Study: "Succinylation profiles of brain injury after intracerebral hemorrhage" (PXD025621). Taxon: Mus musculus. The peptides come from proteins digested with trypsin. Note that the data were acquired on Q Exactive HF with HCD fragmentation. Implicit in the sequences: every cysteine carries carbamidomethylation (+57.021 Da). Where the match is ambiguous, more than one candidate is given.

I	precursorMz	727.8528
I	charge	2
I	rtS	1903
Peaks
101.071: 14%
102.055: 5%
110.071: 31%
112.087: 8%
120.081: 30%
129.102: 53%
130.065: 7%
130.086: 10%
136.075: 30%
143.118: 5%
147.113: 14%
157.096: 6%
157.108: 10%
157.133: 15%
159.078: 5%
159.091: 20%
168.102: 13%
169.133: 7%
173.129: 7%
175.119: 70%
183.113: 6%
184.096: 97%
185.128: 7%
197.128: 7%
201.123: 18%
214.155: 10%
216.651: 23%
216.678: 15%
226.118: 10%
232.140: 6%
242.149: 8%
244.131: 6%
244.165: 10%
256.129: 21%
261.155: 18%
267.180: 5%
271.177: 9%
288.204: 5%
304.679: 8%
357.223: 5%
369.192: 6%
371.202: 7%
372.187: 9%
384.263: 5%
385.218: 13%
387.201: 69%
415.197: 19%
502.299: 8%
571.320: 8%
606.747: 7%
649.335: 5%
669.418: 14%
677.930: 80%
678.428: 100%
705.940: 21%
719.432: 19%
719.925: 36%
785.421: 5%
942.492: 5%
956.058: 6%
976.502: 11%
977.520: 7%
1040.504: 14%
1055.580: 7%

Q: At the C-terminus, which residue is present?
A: Lysine, symbol K.

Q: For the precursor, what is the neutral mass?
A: The neutral mass is 1453.691 Da, from (m/z − 1.00728) × 2.

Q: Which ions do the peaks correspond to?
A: 101.071 = imm. Q; 129.102 = y1-H2O; 130.086 = y1-NH3; 136.075 = imm. Y; 147.113 = y1; 159.091 = imm. W; 201.123 = a1; 244.131 = y2-NH3; 261.155 = y2; 371.202 = y3-H2O; 372.187 = y3-NH3; 387.201 = a2; 415.197 = b2; 502.299 = y4; 649.335 = y5; 976.502 = y8-CH4SO; 1040.504 = y8

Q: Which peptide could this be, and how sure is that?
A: K[Succinyl]WYDLM[Oxidation]IQNK [99%]